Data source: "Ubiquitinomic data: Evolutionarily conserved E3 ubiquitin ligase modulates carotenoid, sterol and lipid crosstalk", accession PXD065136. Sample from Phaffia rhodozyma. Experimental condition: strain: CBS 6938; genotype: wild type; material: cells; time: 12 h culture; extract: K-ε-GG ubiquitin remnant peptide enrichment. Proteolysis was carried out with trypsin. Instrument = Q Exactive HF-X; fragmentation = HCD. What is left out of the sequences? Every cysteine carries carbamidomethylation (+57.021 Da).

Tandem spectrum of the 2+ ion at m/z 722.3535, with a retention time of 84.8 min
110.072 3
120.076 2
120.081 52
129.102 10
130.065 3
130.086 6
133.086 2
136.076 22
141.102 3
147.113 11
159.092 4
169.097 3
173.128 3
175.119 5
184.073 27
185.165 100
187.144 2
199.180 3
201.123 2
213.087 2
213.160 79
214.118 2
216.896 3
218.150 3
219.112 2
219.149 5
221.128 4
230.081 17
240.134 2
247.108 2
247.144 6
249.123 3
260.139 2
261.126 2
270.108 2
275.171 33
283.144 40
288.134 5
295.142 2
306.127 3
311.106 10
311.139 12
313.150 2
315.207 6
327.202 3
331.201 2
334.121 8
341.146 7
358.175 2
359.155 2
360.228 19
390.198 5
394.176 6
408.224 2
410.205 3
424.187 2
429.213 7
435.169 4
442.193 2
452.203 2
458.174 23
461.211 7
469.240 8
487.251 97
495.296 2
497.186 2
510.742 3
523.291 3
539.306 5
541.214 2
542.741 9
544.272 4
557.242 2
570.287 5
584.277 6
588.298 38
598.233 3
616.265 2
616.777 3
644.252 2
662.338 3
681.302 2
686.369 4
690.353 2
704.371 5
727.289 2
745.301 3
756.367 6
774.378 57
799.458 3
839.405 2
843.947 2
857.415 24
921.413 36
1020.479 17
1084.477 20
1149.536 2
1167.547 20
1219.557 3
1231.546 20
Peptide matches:
1. LVFYM[+15.9949]WTPDGAK	0.99
Mods: oxidation on M5
Monoisotopic mass: 1442.6904 Da
Matched intensity: 83%
Protein's organism: Phaffia rhodozyma
Measured neutral mass: 1442.692 Da
Peak labels: 147.113 is y1+; 218.150 is y2+; 275.171 is y3+; 390.198 is y4+; 487.251 is y5+; 588.298 is y6+; 774.378 is y7+; 921.413 is y8+; 461.211 is y8++; 1084.477 is y9+; 542.741 is y9++; 1231.546 is y10+; 213.160 is b2+; 360.228 is b3+; 523.291 is b4+; 129.102 is y1-H2O+; 130.086 is y1-NH3+; 201.123 is y2-NH3+; 469.240 is y5-H2O+; 570.287 is y6-H2O+; 756.367 is y7-H2O+; 857.415 is y8-CH4SO+; 429.213 is y8-CH4SO++; 452.203 is y8-H2O++; 1020.479 is y9-CH4SO+; 510.742 is y9-CH4SO++; 1167.547 is y10-CH4SO+; 185.165 is a2+; 495.296 is a4+; 690.353 is precursor-CH4SO++; 213.087 is int. PD; 219.149 is int. VF-CO; 247.144 is int. VF; 260.139 is int. WT-CO; 270.108 is int. PDG; 283.144 is int. FY-CO; 288.134 is int. WT; 306.127 is int. M[+15.9949]W-CO; 311.106 is int. YM[+15.9949]; 311.139 is int. FY; 334.121 is int. M[+15.9949]W; 341.146 is int. PDGA; 410.205 is int. VFY; 435.169 is int. M[+15.9949]WT; 458.174 is int. FYM[+15.9949]; 497.186 is int. YM[+15.9949]W; 557.242 is int. VFYM[+15.9949]; 598.233 is int. YM[+15.9949]WT; 644.252 is int. FYM[+15.9949]W; 120.081 is imm(F); 136.076 is imm(Y); 159.092 is imm(W)